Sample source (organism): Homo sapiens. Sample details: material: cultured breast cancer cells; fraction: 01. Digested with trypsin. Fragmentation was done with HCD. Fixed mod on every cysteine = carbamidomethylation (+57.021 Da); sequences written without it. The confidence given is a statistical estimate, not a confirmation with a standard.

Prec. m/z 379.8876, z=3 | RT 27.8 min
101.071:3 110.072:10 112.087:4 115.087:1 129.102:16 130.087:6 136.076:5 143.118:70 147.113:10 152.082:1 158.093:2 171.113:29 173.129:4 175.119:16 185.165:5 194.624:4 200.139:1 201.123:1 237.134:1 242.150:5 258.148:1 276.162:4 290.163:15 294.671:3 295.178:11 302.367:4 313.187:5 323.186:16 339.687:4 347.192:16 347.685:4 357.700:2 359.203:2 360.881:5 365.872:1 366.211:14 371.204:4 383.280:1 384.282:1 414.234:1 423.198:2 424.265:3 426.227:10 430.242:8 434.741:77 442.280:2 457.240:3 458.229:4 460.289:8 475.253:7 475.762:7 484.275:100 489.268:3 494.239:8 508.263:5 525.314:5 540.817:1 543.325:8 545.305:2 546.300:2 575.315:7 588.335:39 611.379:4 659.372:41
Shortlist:
#1 GLVHRDLATR: 99%
Formula: C48H84N18O14 | Calculated mass: 1136.6414 Da | Backbone bonds with an ion: 7 of 9 | From protein: Non-receptor tyrosine-protein kinase TNK1 (TNK1, Q13470) | Taxon: Homo sapiens | Observed mass: 1136.641 Da
Peak labels: H immonium = 110.072 | R-NH3 immonium = 112.087 | a2 = 143.118 | y1-NH3 = 158.093 | b2 = 171.113 | y1 = 175.119 | VH internal = 237.134 | y7(3+) = 290.163 | y8(3+) = 323.186 | b6(2+) = 339.687 | y6-NH3(2+) = 357.700 | y9(3+) = 360.881 | y6(2+) = 366.211 | y7-NH3(2+) = 426.227 | y7(2+) = 434.741 | y4-H2O = 442.280 | y4 = 460.289 | y8-NH3(2+) = 475.762 | y8(2+) = 484.275 | VHRD internal = 508.263 | y9(2+) = 540.817 | y5 = 575.315